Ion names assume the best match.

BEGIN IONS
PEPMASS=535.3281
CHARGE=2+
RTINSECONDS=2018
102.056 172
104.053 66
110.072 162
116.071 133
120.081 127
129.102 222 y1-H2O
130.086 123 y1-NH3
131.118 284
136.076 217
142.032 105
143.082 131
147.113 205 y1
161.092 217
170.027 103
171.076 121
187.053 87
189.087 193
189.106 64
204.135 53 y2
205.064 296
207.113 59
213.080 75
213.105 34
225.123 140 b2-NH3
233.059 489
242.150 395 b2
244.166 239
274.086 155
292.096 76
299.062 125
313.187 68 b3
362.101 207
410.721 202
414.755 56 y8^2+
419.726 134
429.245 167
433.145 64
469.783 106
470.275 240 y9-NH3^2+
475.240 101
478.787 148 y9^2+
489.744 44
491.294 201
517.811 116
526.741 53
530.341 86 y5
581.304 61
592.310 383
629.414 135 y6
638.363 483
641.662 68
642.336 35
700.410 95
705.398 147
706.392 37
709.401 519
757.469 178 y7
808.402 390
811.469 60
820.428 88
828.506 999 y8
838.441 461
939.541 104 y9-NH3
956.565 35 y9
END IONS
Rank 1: LQAQVRIGGK [high, 99%]
Chemical formula: C46H84N16O13; Calculated monoisotopic mass: 1068.6404 Da; Mass error: +1.2 ppm; Cleavages seen: 7 of 9; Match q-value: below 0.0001; Precursor neutral mass: 1068.642 Da; Residues the ladder does not order: R6-G8

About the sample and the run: Material from Mus musculus was analysed. The sample: strain: C57BL/10J; extract: SDS lysate, MED FASP LysC and trypsin digest. The proteins had been digested by trypsin. Peptides were fragmented with HCD and the spectra were recorded on Q Exactive HF.